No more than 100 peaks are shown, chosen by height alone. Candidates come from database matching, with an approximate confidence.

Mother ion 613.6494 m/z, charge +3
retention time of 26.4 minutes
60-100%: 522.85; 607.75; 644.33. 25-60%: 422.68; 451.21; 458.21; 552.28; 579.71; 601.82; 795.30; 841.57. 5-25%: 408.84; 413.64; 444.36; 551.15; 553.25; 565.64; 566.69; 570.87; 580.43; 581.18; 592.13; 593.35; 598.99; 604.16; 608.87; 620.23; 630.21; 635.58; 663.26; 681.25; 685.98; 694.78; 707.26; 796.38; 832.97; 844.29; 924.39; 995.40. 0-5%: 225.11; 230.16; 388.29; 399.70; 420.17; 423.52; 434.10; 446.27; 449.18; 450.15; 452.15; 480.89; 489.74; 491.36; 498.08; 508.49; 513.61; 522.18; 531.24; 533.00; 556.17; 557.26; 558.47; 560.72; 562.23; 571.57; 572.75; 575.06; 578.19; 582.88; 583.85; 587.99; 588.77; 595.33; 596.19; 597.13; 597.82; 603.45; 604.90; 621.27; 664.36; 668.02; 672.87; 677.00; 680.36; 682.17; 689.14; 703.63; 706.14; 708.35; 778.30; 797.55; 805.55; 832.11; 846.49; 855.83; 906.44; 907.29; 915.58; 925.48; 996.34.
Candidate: (tmtpro)-EGESHAENETK(tmtpro)
Confidence: 99%
Modifications: a TMTpro tag on the N-terminus and a TMTpro tag on K11 | Chemical formula: C64[13C]14H125N17[15N]4O29 | Precursor mass error: -2.1 ppm | Matched intensity: 60% | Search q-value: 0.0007 | Source protein: Caveolae-associated protein 2 (CAVIN2, O95810) | Protein's organism: Homo sapiens | Neutral mass: 1837.926 Da
Peak assignments: 607.75 (precursor-H2O³⁺) | 644.33 (b9²⁺) | 522.85 (b7²⁺) | 552.28 (y2) | 458.21 (b6²⁺) | 579.71 (b8²⁺) | 795.30 (y4) | 422.68 (b5²⁺) | 451.21 (y1) | 685.98 (b10-H2O²⁺) | 681.25 (y3) | 924.39 (y5) | 620.23 (b3) | 707.26 (b4) | 995.40 (y6) | 844.29 (b5) | 413.64 (b5-H2O²⁺) | 663.26 (y3-H2O) | 553.25 (y2 M+1) | 796.38 (y4 M+1) | 621.27 (b3 M+1) | 452.15 (y1 M+1) | 925.48 (y5 M+1) | 996.34 (y6 M+1) | 682.17 (y3 M+1) | 708.35 (b4 M+1)

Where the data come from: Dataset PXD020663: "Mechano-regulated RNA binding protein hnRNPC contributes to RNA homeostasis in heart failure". Sample: Homo sapiens. Digestion: trypsin. Mass spectrometer: Orbitrap Fusion Lumos. Fragmentation method: CID. Low-resolution MS/MS; allow 0.5 m/z on fragment masses.